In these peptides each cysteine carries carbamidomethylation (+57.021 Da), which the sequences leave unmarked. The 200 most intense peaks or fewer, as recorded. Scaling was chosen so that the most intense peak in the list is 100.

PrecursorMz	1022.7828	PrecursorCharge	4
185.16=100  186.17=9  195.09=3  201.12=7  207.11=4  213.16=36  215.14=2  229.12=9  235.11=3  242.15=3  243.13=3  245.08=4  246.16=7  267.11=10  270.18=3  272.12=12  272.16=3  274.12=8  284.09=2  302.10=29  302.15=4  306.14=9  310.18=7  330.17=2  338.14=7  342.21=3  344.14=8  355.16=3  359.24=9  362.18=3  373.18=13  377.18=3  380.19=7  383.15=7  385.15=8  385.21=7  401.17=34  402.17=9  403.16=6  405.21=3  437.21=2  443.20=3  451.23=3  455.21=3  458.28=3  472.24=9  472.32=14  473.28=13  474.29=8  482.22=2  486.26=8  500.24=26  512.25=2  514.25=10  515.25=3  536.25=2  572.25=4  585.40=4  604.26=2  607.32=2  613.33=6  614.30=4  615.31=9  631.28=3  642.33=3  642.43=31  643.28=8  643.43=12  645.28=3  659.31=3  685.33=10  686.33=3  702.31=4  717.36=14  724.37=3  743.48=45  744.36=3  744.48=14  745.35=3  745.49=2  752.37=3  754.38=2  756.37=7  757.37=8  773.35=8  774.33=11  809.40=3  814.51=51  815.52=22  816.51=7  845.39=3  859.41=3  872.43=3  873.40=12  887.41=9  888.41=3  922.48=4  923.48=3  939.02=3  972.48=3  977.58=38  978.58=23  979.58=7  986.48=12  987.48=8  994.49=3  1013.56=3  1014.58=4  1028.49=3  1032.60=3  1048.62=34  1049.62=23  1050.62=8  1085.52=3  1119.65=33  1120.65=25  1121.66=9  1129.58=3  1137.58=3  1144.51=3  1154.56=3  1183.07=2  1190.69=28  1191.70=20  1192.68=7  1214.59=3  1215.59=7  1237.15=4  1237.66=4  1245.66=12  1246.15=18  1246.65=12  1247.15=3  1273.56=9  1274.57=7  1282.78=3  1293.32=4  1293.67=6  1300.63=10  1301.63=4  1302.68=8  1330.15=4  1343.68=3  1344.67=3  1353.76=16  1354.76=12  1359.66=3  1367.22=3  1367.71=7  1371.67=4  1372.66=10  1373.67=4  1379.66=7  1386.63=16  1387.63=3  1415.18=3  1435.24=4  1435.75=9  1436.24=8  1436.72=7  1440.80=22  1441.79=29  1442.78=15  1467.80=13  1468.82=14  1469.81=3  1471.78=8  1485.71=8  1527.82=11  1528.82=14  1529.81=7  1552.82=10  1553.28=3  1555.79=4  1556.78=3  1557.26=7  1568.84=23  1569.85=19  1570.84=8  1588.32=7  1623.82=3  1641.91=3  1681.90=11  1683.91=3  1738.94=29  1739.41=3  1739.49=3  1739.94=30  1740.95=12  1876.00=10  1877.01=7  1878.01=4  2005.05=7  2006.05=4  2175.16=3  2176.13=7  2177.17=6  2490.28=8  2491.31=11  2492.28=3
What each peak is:
246.16  y2
359.24  y3
472.32  y4
585.40  y5
642.43  y6
743.48  y7
814.51  y8
977.58  y9
1048.62  y10
1119.65  y11
1190.69  y12
1353.76  y13
1467.80  y14
1568.84  y15
1681.90  y16
1738.94  y17
1876.00  y18
2005.05  y19
2175.16  y21
2490.28  y24
1245.66  y24(2+)
1435.24  y27(2+)
213.16  b2
270.18  b3
385.21  b4
514.25  b5
613.33  b6
1485.71  b14
342.21  y3-NH3
1237.15  y24-NH3(2+)
1293.67  y25-NH3(2+)
1359.66  b26-NH3(2+)
185.16  a2
486.26  a5
195.09  internal HG
201.12  internal EV-CO
207.11  internal AY-CO
215.14  internal LT
229.12  internal EV
235.11  internal AY
243.13  internal EL
245.08  internal DE
267.11  internal HE
272.12  internal VGD
272.16  internal GLT
274.12  internal MAA
284.09  internal GDE-H2O
302.10  internal GDE
302.15  internal VMA
306.14  internal AAY
338.14  internal AHE
344.14  internal DEV
362.18  internal HEL-H2O
377.18  internal AAYA
380.19  internal HEL
401.17  internal VGDE
443.20  internal AYAH
451.23  internal AHEL
615.31  internal PAFGIE
186.17  a2 isotope
402.17  internal VGDE isotope
515.25  b5 isotope
643.43  y6 isotope
744.48  y7 isotope
745.49  y7 2nd isotope
815.52  y8 isotope
978.58  y9 isotope
1049.62  y10 isotope
1050.62  y10 2nd isotope
1120.65  y11 isotope
1121.66  y11 2nd isotope
1191.70  y12 isotope
1354.76  y13 isotope
1468.82  y14 isotope
1569.85  y15 isotope
1570.84  y15 2nd isotope
1739.94  y17 isotope
1740.95  y17 2nd isotope
1877.01  y18 isotope
1878.01  y18 2nd isotope
2006.05  y19 isotope
Candidate peptides:
- IVGDEVVMAAYAHELPAFGIEHGLTNYAAAYATGLLLAR, 99%
Theoretical neutral mass: 4087.0877 Da
Cleavages seen: 27 of 38
Source protein: Putative 60S ribosomal protein L5 (LMXM_34_1880, E9B665)
Taxon: Leishmania mexicana
Neutral mass: 4087.102 Da

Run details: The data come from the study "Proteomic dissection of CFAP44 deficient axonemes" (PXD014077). Sample source (organism): Leishmania mexicana MHOM/GT/2001/U1103. Sample conditions: strain: MHOM/GT/2001/U1103 Cas9 T7; material: flagellar skeletons (axonemes) of promastigotes; genotype: parental (Cas9 T7); extract: detergent- and salt-insoluble flagellar skeleton fraction. Digestion: trypsin. Acquisition details: instrument Q Exactive, fragmentation HCD.